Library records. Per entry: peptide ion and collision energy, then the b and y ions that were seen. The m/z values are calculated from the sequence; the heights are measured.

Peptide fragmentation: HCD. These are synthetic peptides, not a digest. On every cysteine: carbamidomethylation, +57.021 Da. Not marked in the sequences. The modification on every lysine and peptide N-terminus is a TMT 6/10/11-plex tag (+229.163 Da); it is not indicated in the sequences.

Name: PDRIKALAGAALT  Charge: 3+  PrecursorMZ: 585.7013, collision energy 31
120.07 | 0.17 "y1"
233.15 | 0.14 "y2"
442.25 | 0.05 "b2"
570.37 | 0.02 "b6++"
579.38 | 0.02 "y10++"
626.91 | 0.02 "b7++"
657.43 | 0.05 "y11++"
662.43 | 0.03 "b8++"
690.94 | 0.07 "b9++"
726.46 | 0.35 "b10++"
761.98 | 1.00 "b11++"
818.52 | 0.19 "b12++"

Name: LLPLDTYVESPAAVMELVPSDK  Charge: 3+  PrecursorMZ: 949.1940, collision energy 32
338.20 | 0.02 "y4++"
343.25 | 0.02 "b1"
376.28 | 0.17 "y1"
456.34 | 0.06 "b2"
491.30 | 0.02 "y2"
578.33 | 0.02 "y3"
675.39 | 1.00 "y4"
774.46 | 0.16 "y5"
781.50 | 0.06 "b5"
882.55 | 0.05 "b6"
887.54 | 0.07 "y6"
1016.58 | 0.06 "y7"
1045.61 | 0.12 "b7"
1144.68 | 0.13 "b8"
1147.62 | 0.08 "y8"
1246.69 | 0.02 "y9"
1273.72 | 0.16 "b9"
1360.76 | 0.21 "b10"
1528.85 | 0.01 "b12"
1599.88 | 0.03 "b13"
1698.95 | 0.02 "b14"

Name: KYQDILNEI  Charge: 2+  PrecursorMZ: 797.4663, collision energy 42
497.29 | 1.00 "b4++"
553.83 | 0.11 "b5++"
587.43 | 0.04 "b1"
610.38 | 0.05 "b6++"
667.40 | 0.04 "b7++"
750.49 | 0.01 "b2"
878.55 | 0.01 "b3"
993.58 | 0.11 "b4"
1106.66 | 0.01 "b5"

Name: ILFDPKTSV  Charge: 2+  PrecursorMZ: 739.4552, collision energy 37
343.25 | 0.39 "b1"
456.34 | 0.22 "b2"
586.88 | 0.08 "b6++"
637.40 | 0.04 "b7++"
663.42 | 0.03 "y4"
680.92 | 0.04 "b8++"
718.43 | 0.80 "b4"
760.48 | 1.00 "y5"
875.50 | 0.06 "y6"
1022.57 | 0.05 "y7"
1135.66 | 0.08 "y8"

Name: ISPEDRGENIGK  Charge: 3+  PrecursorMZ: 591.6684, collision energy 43
343.25 | 0.57 "b1"
376.28 | 0.23 "y1"
430.29 | 0.66 "b2"
433.30 | 1.00 "y2"
464.26 | 0.07 "b6++"
501.80 | 0.43 "y7++"
527.34 | 0.01 "b3"
546.38 | 0.23 "y3"
557.29 | 0.08 "b8++"
559.31 | 0.27 "y8++"
614.31 | 0.10 "b9++"
656.38 | 0.23 "b4"
660.42 | 0.20 "y4"
670.85 | 0.02 "b10++"
672.36 | 0.13 "y10++"
715.88 | 0.19 "y11++"
771.41 | 0.28 "b5"
789.47 | 0.07 "y5"
846.49 | 0.22 "y6"

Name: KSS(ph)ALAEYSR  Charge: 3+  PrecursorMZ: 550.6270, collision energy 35
175.12 | 1.00 "y1"
262.15 | 0.06 "y2"
294.22 | 0.29 "b1++"
337.73 | 0.23 "b2++"
425.21 | 0.45 "y3"
456.75 | 0.08 "b4++"
513.29 | 0.36 "b5++"
548.81 | 0.20 "b6++"
554.26 | 0.15 "y4"
613.33 | 0.38 "b7++"
625.29 | 0.39 "y5"
694.86 | 0.08 "b8++"
738.38 | 0.31 "y6"
809.42 | 0.38 "y7"

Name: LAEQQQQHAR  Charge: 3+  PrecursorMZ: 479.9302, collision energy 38
175.12 | 0.62 "y1"
192.11 | 0.10 "y3++"
246.16 | 0.40 "y2"
343.25 | 0.37 "b1"
383.21 | 0.50 "y3"
414.29 | 0.91 "b2"
511.27 | 0.46 "y4"
543.33 | 1.00 "b3"
639.33 | 0.31 "y5"
671.39 | 0.39 "b4"
767.39 | 0.21 "y6"
799.45 | 0.07 "b5"
927.51 | 0.09 "b6"

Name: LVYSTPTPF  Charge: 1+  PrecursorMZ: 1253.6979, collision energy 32
263.14 | 0.34 "y2"
343.25 | 0.44 "b1"
364.19 | 0.03 "y3"
442.32 | 0.67 "b2"
461.24 | 0.07 "y4"
562.29 | 0.03 "y5"
605.39 | 0.64 "b3"
692.42 | 0.84 "b4"
793.47 | 1.00 "b5"
890.52 | 0.01 "b6"
991.57 | 0.41 "b7"

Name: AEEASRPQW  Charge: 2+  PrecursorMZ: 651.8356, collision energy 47
205.10 | 0.05 "y1"
301.21 | 0.39 "b1"
333.16 | 0.08 "y2"
430.21 | 0.12 "y3"
437.24 | 0.06 "b6++"
485.76 | 0.03 "b7++"
549.79 | 0.02 "b8++"
559.29 | 1.00 "b3"
586.31 | 0.04 "y4"
630.33 | 0.47 "b4"
673.34 | 0.06 "y5"
717.36 | 0.21 "b5"
744.38 | 0.10 "y6"
873.42 | 0.06 "y7"
1002.46 | 0.03 "y8"